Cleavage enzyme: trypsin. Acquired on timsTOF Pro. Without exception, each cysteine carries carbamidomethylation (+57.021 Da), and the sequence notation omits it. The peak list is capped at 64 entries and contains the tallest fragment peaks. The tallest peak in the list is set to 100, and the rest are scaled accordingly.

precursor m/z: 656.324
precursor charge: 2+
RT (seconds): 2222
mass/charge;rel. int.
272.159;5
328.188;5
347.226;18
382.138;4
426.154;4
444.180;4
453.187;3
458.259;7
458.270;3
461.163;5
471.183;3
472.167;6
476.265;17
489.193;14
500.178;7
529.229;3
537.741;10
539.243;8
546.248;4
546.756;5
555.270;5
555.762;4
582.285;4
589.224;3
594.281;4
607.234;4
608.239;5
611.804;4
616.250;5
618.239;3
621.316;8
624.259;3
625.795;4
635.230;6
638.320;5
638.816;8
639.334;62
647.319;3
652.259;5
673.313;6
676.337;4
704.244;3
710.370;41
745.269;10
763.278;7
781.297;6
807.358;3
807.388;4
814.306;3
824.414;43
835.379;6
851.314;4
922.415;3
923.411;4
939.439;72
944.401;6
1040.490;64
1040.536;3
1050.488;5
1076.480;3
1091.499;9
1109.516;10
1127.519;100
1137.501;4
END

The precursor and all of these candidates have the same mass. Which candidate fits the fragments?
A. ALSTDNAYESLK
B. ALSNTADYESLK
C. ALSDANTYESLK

Candidate A, ALSTDNAYESLK.

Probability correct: 99%
Fragment matches:
1127.519	y10
939.439	y8
1040.490	y9
639.334	y5
824.414	y7
710.370	y6
347.226	y3
476.265	y4
1109.516	y10-H2O
621.316	y5-H2O
458.259	y4-H2O
673.313	b7
272.159	b3
807.388	y7-NH3
611.804	y11-H2O^2
922.415	y8-NH3
647.319	p-H2O^2